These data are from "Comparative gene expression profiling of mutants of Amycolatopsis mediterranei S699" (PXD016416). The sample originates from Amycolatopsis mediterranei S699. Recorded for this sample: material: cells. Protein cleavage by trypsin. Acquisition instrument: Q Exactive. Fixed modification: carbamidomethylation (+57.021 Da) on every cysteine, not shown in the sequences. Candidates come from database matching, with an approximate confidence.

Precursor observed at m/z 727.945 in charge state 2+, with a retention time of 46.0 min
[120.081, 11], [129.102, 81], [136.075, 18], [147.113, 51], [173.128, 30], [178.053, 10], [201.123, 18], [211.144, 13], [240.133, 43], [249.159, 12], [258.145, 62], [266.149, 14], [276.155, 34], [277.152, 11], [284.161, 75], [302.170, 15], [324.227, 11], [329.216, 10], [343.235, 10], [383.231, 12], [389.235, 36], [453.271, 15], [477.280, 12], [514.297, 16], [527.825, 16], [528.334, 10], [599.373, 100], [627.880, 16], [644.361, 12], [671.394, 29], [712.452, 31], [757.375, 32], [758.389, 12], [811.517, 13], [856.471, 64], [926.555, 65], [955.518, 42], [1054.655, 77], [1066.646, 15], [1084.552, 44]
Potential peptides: {"ISTVKDVLPLLEK": "99%"}
Elemental formula: C67H119N15O20; Monoisotopic mass: 1453.8756 Da; From protein: Chaperonin GroEL (groEL, A0A9R0UDX7); Protein's organism: Amycolatopsis mediterranei
Fragment assignments: y1-18 = 129.10; y1 = 147.11; a2 = 173.13; b2 = 201.12; LP internal = 211.14; y2-18 = 258.15; y2 = 276.16; b3-18 = 284.16; b3 = 302.17; LPL internal = 324.23; TVK internal = 329.22; b4-18 = 383.23; y3 = 389.24; PLLE internal = 453.27; b9(2+) = 477.28; y9(2+) = 527.83; y5 = 599.37; y11(2+) = 627.88; b6 = 644.36; y12(2+) = 671.39; y6 = 712.45; y7 = 811.52; y8 = 926.56; y9 = 1054.66; b10 = 1066.65